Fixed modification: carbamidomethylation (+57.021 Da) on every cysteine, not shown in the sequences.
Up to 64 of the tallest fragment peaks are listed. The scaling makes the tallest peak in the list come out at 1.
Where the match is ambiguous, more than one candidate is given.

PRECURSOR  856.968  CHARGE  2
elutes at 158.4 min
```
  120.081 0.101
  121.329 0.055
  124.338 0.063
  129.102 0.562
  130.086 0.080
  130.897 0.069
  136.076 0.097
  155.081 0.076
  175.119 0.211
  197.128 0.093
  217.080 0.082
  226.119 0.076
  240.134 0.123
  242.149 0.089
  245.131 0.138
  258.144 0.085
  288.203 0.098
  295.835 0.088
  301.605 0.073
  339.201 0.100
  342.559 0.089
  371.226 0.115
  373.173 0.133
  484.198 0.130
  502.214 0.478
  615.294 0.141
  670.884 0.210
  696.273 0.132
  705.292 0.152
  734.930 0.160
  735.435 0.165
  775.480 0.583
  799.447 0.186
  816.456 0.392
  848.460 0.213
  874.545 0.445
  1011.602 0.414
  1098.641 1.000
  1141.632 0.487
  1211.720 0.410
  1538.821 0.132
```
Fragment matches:
1098.64 → y9
775.48 → y6
502.21 → b4
874.55 → y7
1011.60 → y8
1211.72 → y10
848.46 → prec-NH3^2
175.12 → y1
670.88 → y11^2
799.45 → y13^2
735.44 → y12^2+i
734.93 → y12^2
615.29 → b5
373.17 → b3
1538.82 → b13
484.20 → b4-H2O
240.13 → int(EK-H2O)
371.23 → int(KEI)
120.08 → immonium F
288.20 → y2
258.14 → int(EK)
217.08 → a2
Putative IDs:
1. DEKEISHVLNFLIR	99%
Chemical formula: C77H125N21O23 | Order taken from the database: L9-L12

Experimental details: Species sampled: Homo sapiens. The sample: strain: K562; treatment: none (nuclear proteome); extract: nuclear extract, FASP digest; method: label-free, SAX fractionation; fraction: SAX pH 4. The peptides result from digestion with trypsin. Method used for fragmentation: HCD.